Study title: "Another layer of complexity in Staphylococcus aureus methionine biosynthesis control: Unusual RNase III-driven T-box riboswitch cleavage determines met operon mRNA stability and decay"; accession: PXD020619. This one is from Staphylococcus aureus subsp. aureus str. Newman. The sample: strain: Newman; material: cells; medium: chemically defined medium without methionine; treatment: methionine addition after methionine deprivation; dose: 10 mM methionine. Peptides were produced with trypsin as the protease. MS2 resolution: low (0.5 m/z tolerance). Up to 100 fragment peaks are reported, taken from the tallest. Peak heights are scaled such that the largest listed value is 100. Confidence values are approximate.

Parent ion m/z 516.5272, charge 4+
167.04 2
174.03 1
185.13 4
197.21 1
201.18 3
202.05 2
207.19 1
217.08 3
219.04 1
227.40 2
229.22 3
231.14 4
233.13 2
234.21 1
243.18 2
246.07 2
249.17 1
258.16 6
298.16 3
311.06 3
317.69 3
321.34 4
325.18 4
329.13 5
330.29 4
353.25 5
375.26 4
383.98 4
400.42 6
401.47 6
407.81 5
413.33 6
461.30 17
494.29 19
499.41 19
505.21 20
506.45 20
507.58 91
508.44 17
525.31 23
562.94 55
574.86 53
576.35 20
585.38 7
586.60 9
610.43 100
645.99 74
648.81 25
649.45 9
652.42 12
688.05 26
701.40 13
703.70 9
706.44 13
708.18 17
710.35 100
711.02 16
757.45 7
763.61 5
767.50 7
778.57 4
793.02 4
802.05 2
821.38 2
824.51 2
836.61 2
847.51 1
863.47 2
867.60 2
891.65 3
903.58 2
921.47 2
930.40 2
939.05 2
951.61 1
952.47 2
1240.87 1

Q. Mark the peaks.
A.
185.13 y1 +R[Label:13C(6)15N(4)]
298.16 y2 +L
461.30 y3 +Y
231.14 y3^2+
576.35 y4 +D
562.94 y9^2+
648.81 y11^2+ +GD
706.44 y12^2+ +D
505.21 y13^3+ +T
821.38 y14^2+ +E
321.34 b3 +K[Label:13C(6)15N(2)]AL
767.50 b7
824.51 b8 +G
688.05 b13^2+
802.05 b15^2+ +ID
921.47 b9-H2O
652.42 b6 or b12^2+

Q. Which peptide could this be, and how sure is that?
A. K[Label:13C(6)15N(2)]ALTETDGDIDK[Label:13C(6)15N(2)]AIDYLR[Label:13C(6)15N(4)] 99%

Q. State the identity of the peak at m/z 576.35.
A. m/z 576.35 is due to y4, that is, the last 4 residues (DYLR), charge 1+.

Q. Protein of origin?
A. Elongation factor Ts (tsf, A6QGF7), residues 25 to 42.